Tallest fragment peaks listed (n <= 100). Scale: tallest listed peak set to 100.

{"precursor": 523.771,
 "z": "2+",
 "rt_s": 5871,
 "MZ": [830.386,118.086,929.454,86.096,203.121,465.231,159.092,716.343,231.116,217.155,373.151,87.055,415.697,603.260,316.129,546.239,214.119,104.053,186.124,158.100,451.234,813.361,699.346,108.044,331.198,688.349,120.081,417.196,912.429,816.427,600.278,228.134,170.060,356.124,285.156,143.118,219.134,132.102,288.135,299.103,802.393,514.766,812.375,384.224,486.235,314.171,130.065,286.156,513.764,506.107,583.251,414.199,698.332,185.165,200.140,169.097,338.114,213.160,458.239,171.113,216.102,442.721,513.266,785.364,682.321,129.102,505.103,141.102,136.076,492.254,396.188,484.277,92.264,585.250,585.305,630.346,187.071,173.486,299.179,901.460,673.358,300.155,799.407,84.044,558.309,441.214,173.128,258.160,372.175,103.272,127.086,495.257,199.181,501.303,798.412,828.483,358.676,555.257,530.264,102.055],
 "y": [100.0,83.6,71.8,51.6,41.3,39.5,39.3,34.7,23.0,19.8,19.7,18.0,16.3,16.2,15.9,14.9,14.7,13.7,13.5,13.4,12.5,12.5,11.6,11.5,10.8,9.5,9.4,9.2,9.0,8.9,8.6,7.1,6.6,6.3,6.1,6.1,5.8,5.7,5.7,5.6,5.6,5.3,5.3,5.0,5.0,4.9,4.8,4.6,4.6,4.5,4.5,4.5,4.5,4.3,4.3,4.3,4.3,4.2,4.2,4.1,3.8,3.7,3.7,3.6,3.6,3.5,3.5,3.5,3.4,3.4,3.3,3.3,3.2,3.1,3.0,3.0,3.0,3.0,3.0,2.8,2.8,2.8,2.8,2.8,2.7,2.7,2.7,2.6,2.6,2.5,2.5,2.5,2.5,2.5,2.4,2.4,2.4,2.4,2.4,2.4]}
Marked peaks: y1+ (118.086), y2+ (217.155), y3+ (331.198), y5+ (501.303), y6+ (630.346), y7+ (816.427), b2+ (231.116), b3+ (417.196), b4+ (546.239), b5+ (603.260), b6+ (716.343), b7+ (830.386), b8+ (929.454), y3-NH3+ (314.171), y5-NH3+ (484.277), y7-H2O+ (798.412), b5-H2O+ (585.250), b6-H2O+ (698.332), b7-H2O+ (812.375), b7-NH3+ (813.361), b8-NH3+ (912.429), a2+ (203.121), a6+ (688.349), a7+ (802.393), a8+ (901.460), precursor-H2O++ (514.766), internal-GL-CO (143.118), internal-GL (171.113), internal-NV-CO (186.124), internal-EG (187.071), internal-LN-CO (200.140), internal-NV (214.119), internal-LN (228.134), internal-VW-CO (258.160), internal-GLN (285.156), internal-VW (286.156), internal-WE-CO (288.135), internal-EGL (300.155), internal-WE (316.129), internal-WEG (373.151), internal-GLNV (384.224), internal-EGLN (414.199), internal-WEGL (486.235), Imm-E-H2O (84.044), Imm-L/I (86.096), Imm-N (87.055), Imm-E (102.055), Imm-M (104.053), Imm-W (159.092)
Leading candidate: MVWEGLNVV
Certainty: high, 99%
Mods: none | Molecular formula: C48H75N11O13S | Monoisotopic mass: 1045.5267 Da | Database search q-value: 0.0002 | Observed mass: 1045.527 Da | Residues whose order the peaks leave open: M1-V2

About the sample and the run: Sample species: Homo sapiens. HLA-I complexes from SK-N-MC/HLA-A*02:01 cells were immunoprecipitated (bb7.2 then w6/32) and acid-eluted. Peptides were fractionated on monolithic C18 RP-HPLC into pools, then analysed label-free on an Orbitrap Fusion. No enzymatic digestion preceded the measurement of these peptides. Setup: Orbitrap Fusion, HCD.